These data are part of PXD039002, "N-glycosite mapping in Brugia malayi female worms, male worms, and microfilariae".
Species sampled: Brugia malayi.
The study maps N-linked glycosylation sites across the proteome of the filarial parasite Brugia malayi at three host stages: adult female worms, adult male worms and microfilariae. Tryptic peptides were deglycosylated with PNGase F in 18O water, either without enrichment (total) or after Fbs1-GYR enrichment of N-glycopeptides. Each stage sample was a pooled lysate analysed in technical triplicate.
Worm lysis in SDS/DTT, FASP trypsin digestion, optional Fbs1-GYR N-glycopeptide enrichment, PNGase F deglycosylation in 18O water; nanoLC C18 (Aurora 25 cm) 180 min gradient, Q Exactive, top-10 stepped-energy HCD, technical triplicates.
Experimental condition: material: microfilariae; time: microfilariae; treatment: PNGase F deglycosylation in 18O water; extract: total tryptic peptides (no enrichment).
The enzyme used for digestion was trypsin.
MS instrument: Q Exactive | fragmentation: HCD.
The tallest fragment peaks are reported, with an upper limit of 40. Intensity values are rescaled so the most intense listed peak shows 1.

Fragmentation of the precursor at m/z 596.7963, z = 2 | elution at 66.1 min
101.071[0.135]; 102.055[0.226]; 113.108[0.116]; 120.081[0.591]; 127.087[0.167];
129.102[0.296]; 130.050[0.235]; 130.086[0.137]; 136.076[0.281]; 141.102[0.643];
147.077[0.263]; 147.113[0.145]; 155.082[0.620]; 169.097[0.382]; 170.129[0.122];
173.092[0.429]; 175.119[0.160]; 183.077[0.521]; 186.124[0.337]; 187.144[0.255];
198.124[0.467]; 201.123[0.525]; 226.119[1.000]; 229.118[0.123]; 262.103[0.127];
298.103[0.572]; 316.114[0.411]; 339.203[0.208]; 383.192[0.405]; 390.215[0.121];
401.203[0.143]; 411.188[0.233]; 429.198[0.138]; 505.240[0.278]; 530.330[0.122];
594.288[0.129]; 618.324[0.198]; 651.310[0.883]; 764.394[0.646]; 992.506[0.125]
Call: EADILGK(+57.02)FDQ (0.70) or anything else (0.30)
Observed mass: 1191.578 Da
Interpreted peaks:
651.310  y5
764.394  y6
120.081  immonium F
298.103  b3-H2O
201.123  DI-CO internal
183.077  b2-H2O
173.092  a2
316.114  b3
505.240  GK(+57.02)FD internal
147.077  y1
130.050  y1-NH3
411.188  b4-H2O
102.055  a1
401.203  a4
429.198  b4
101.071  immonium Q
594.288  y4
262.103  y2
992.506  y8
229.118  DI internal
390.215  GK(+57.02)F internal